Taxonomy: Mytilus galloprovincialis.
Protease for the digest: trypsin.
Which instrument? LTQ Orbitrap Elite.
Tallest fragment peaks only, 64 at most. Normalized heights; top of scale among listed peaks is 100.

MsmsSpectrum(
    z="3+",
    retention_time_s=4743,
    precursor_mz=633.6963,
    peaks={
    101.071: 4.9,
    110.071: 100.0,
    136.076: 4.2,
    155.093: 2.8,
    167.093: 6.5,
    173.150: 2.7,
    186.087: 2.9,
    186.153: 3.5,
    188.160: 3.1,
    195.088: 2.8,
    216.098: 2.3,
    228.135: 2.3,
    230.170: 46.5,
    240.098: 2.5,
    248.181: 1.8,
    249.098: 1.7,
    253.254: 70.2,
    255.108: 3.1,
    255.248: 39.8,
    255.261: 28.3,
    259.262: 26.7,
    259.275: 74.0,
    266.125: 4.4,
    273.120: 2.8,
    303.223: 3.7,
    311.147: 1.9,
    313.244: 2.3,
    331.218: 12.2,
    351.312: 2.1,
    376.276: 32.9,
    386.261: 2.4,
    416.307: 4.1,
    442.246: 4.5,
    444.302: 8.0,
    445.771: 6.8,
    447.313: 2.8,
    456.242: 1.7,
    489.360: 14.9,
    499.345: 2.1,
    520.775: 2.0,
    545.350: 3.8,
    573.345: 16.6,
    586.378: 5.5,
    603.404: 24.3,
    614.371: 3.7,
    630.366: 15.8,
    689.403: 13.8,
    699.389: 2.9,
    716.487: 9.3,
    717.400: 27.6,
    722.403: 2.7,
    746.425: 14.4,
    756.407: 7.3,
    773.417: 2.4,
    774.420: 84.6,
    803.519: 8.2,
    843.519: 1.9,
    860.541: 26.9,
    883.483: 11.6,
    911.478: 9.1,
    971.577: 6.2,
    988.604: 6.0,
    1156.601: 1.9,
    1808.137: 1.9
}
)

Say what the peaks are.
mz,ion
376.276,y1+ +K[TMT6plex]
489.360,y2+ +L
603.404,y3+ +N
716.487,y4+ +L
803.519,y5+ +S
860.541,y6+ +G
988.604,y7+ +Q
331.218,b1+ +[TMT6plex]-T
444.302,b2+ +I
573.345,b3+ +E
630.366,b4+ +G
717.400,b5+ +S
774.420,b6+ +G
911.478,b7+ +H
456.242,b7++
586.378,y3-NH3+
843.519,y6-NH3+
971.577,y7-NH3+
699.389,b5-H2O+
756.407,b6-H2O+
303.223,a1+
416.307,a2+
545.350,a3+
689.403,a5+
746.425,a6+
883.483,a7+
167.093,int. GH-CO
186.087,int. QG
195.088,int. GH
228.135,int. LN
255.108,int. QGS-H2O
266.125,int. HQ
273.120,int. QGS
101.071,immonium Q
110.071,immonium H
230.170,cleaved tag

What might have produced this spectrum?
[TMT6plex]-TIEGSGHQGSLNLK[TMT6plex]
Posterior probability: 0.99